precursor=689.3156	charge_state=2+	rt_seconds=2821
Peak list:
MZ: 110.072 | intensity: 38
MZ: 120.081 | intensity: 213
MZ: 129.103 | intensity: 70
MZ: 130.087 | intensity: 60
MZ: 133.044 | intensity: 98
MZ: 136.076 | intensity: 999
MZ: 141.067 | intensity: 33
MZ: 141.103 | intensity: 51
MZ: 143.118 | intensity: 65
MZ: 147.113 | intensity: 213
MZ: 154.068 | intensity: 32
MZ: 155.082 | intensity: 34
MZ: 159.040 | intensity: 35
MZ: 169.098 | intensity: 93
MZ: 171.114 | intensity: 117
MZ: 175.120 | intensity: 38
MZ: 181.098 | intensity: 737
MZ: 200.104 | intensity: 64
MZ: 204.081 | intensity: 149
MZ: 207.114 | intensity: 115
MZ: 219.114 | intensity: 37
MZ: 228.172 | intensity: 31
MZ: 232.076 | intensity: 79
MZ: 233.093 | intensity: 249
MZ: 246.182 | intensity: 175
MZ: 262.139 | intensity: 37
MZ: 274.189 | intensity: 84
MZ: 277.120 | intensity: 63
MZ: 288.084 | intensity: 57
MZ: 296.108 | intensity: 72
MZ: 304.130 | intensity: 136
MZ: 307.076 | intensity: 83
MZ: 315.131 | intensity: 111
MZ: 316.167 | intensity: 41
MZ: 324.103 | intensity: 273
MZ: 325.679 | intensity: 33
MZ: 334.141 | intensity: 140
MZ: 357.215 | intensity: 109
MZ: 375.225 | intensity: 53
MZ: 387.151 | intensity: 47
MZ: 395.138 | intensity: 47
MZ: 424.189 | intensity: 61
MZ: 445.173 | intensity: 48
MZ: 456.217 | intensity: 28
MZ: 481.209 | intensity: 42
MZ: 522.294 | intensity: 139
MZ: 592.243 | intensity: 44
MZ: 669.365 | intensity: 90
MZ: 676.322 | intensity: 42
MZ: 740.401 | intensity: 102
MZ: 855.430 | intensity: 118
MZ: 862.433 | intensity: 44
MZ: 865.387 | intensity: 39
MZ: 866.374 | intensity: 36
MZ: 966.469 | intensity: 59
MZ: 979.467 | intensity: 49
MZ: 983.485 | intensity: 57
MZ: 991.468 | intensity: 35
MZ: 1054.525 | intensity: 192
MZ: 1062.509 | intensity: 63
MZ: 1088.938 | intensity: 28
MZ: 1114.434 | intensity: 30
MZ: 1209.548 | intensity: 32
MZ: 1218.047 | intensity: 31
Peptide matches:
- YC[Carbamidomethyl]AQDAFFQ[Deamidated]VK, 0.99
Mods: carbamidomethylation on C2 and deamidation on Q9
Calculated monoisotopic mass: 1376.6071 Da
Share of listed intensity explained: 60%
Bond coverage: 9 of 10
From protein: Delta(3,5)-Delta(2,4)-dienoyl-CoA isomerase, mitochondrial (ECH1, Q13011)
Protein positions: 186-196
Precursor neutral mass: 1376.617 Da
Residues whose order the peaks leave open: Y1-C2
Matched peaks: imm(Y) (136.076), b2 (324.103), y1 (147.113), imm(F) (120.081), y9 (1054.525), y2 (246.182), C[Carbamidomethyl]A-CO internal (204.081), DAF internal (334.141), y4 (522.294), y7 (855.430), AQD internal (315.131), y3-H2O (357.215), y6 (740.401), imm(C(cam)) (133.044), y5 (669.365), C[Carbamidomethyl]A internal (232.076), a2 (296.108), y1-H2O (129.103), AQ internal (200.104), FQ[Deamidated] internal (277.120), FFQ[Deamidated] internal (424.189), y1-NH3 (130.087), y8-NH3 (966.469), y8 (983.485), y3 (375.225), b3 (395.138), DAFF internal (481.209), AF internal (219.114), y2-H2O (228.172), b9-H2O (1114.434)

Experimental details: Sample source (organism): Homo sapiens. The peptides result from digestion with trypsin. The data were collected using HCD fragmentation.